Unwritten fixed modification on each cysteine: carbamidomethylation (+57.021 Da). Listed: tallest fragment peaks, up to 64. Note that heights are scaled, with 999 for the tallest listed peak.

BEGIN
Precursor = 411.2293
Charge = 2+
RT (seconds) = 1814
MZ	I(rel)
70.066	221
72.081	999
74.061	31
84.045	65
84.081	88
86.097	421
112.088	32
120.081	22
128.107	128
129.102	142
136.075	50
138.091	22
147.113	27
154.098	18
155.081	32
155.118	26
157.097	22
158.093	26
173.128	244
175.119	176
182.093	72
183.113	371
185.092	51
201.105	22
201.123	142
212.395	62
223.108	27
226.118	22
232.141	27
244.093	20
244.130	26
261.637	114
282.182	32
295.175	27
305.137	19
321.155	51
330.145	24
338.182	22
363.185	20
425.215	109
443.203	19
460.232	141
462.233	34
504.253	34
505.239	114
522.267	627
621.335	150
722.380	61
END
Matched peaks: {"70.07": "P immonium", "72.08": "V immonium", "74.06": "T immonium", "112.09": "R-NH3 immonium", "136.08": "Y immonium", "157.10": "internal PS-CO", "158.09": "y1-NH3", "173.13": "a2", "175.12": "y1", "183.11": "b2-H2O", "185.09": "internal PS", "201.12": "b2", "261.64": "y4^2+", "282.18": "b3-H2O", "321.16": "y2-NH3", "338.18": "y2", "425.22": "y3", "504.25": "y4-H2O", "505.24": "y4-NH3", "522.27": "y4", "621.34": "y5", "722.38": "y6"}
Possible identities:
* VTVPSYR: 0.99
Molecular formula: C37H60N10O11
Theoretical neutral mass: 820.4443 Da
Precursor mass error: -0.3 ppm
Explained intensity: 70%
Bonds covered: 6 of 6
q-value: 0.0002
Source protein: Small ribosomal subunit protein uS4 (rpsD, A0A1I7N388)
Order taken from the database: none

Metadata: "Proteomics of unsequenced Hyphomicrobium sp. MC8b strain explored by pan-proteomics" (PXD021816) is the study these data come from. Sample from Hyphomicrobium sp. MC8b. Conditions of this sample: strain: MC8b; material: cells; medium: mineral minimal medium; time: exponential phase; genome: PRJEB40967. Proteolysis: trypsin. The measurements were made on Q Exactive HF.